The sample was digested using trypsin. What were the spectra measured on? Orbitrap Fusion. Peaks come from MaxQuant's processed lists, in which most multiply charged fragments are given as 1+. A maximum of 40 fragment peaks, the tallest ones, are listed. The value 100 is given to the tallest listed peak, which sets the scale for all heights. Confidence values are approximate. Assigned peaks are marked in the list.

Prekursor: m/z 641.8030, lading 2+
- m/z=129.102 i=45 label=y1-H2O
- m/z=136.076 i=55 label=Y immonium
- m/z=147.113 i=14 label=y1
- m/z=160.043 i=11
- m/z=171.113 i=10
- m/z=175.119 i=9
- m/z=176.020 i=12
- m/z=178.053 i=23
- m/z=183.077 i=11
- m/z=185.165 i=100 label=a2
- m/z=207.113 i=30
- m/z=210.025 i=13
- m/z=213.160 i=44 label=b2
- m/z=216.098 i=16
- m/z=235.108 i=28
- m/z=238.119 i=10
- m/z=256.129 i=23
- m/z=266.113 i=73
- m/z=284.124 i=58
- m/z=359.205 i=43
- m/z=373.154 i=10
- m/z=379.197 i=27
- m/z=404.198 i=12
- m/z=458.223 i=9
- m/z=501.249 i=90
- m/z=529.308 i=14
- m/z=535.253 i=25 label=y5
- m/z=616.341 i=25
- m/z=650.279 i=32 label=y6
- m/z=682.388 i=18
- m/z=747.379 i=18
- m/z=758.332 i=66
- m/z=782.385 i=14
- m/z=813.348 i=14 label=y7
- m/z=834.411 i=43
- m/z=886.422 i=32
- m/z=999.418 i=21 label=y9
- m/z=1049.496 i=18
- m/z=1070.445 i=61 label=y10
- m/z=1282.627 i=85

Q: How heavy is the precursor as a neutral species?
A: With 1.00728 as the proton mass, (m/z − 1.00728) × 2 = 1281.591 Da.

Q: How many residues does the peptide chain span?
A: A total of 12 residues.

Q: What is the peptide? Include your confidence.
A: IVAGEYN(+0.98)GEMAK - 99%